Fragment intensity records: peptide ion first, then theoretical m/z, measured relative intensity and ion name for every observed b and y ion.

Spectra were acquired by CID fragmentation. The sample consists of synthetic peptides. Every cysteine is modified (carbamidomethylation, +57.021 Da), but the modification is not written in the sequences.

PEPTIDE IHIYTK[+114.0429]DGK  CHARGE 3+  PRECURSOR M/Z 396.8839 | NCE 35
147.113/2 [y1]
204.134/49 [y2]
251.150/34 [b2]
281.153/5 [y4++]
314.676/6 [b5++]
319.161/52 [y3]
331.677/7 [y5++]
364.234/18 [b3]
413.209/9 [y6++]
435.745/34 [b6++]
469.751/24 [y7++]
493.259/56 [b7++]
521.769/3 [b8++]
527.298/15 [b4]
538.280/100 [y8++]
561.299/18 [y4]
628.345/8 [b5]
662.347/9 [y5]
825.410/3 [y6]

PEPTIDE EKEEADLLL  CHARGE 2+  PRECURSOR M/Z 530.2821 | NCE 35
245.186/28 [y2]
258.145/3 [b2]
294.137/1 [b5++]
351.651/1 [b6++]
358.270/15 [y3]
387.187/4 [b3]
408.193/14 [b7++]
464.735/100 [b8++]
465.761/36 [y8++]
473.297/24 [y4]
516.230/12 [b4]
544.334/5 [y5]
587.267/11 [b5]
673.377/3 [y6]
702.294/11 [b6]
802.419/10 [y7]
815.378/52 [b7]
928.462/66 [b8]

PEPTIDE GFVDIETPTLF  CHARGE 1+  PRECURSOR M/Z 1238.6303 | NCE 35
419.193/2 [b4]
477.271/13 [y4]
532.277/3 [b5]
578.318/10 [y5]
661.319/4 [b6]
707.361/4 [y6]
762.367/32 [b7]
820.445/2 [y7]
859.420/3 [b8]
960.467/9 [b9]
1073.551/100 [b10]

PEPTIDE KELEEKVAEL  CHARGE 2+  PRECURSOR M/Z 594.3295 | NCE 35
258.145/21 [b2]
261.145/9 [y2]
280.176/4 [y5++]
332.182/13 [y3]
371.229/24 [b3]
379.208/3 [b6++]
428.742/14 [b7++]
431.250/8 [y4]
464.261/23 [b8++]
465.761/3 [y8++]
500.271/33 [b4]
528.782/88 [b9++]
530.282/9 [y9++]
559.345/31 [y5]
629.314/45 [b5]
688.388/50 [y6]
757.409/35 [b6]
817.430/38 [y7]
856.477/55 [b7]
927.515/69 [b8]
930.514/100 [y8]
1056.557/6 [b9]
1059.557/86 [y9]

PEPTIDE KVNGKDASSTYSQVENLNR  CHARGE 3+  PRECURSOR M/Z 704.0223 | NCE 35
228.171/2 [b2]
258.648/1 [y4++]
289.162/15 [y2]
321.682/2 [b6++]
323.169/2 [y5++]
342.214/10 [b3]
357.201/5 [b7++]
372.704/3 [y6++]
399.235/3 [b4]
400.717/3 [b8++]
402.246/10 [y3]
444.233/7 [b9++]
480.249/10 [y8++]
494.757/9 [b10++]
516.289/29 [y4]
527.330/4 [b5]
561.781/12 [y9++]
576.288/32 [b11++]
612.304/10 [y10++]
619.804/24 [b12++]
642.357/16 [b6]
645.331/66 [y5]
655.820/8 [y11++]
683.833/63 [b13++]
713.394/3 [b7]
733.368/100 [b14++]
734.855/16 [y13++]
744.400/29 [y6]
792.368/4 [y14++]
797.889/37 [b15++]
800.426/7 [b8]
854.910/15 [b16++]
856.416/8 [y15++]
872.458/13 [y7]
884.927/21 [y16++]
887.458/8 [b9]
911.453/48 [b17++]
959.490/27 [y8]
968.474/10 [b18++]
988.506/8 [b10]
991.482/6 [y18++]
1122.554/6 [y9]
1151.569/4 [b11]
1223.601/2 [y10]
1238.601/4 [b12]

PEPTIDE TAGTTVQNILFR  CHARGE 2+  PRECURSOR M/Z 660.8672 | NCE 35
230.114/2 [b3]
322.187/36 [y2]
331.161/8 [b4]
432.209/4 [b5]
435.271/48 [y3]
445.266/2 [y7++]
495.790/24 [y8++]
531.277/13 [b6]
546.314/6 [y9++]
548.355/15 [y4]
574.825/40 [y10++]
610.343/6 [y11++]
773.379/7 [b8]
790.457/100 [y6]
886.463/16 [b9]
889.525/47 [y7]
990.573/51 [y8]
999.547/14 [b10]
1091.621/7 [y9]
1146.615/9 [b11]
1148.642/18 [y10]

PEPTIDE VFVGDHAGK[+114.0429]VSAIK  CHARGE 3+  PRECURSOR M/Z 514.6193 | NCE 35
247.144/9 [b2]
346.213/2 [b3]
570.312/1 [y10++]
598.823/22 [y11++]
648.357/100 [y12++]
721.891/7 [y13++]

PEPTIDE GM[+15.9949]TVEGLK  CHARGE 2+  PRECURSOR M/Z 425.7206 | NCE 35
147.113/14 [y1]
205.064/31 [b2]
260.197/3 [y2]
306.112/14 [b3]
317.218/15 [y3]
323.692/3 [y6++]
397.210/9 [y7++]
405.180/7 [b4]
446.261/18 [y4]
534.223/5 [b5]
545.329/25 [y5]
591.244/1 [b6]
646.377/100 [y6]
704.328/44 [b7]

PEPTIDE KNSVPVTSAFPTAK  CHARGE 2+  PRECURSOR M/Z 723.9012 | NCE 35
243.145/3 [b2]
411.721/4 [y8++]
416.250/9 [y4]
429.246/8 [b4]
509.782/2 [y10++]
563.319/3 [y5]
625.367/2 [b6]
634.356/2 [y6]
659.854/1 [y13++]
822.436/5 [y8]
884.484/2 [b9]
921.504/2 [y9]
1018.557/100 [y10]
1031.552/8 [b10]
1117.625/4 [y11]
1204.657/8 [y12]
1300.690/2 [b13]
1318.700/12 [y13]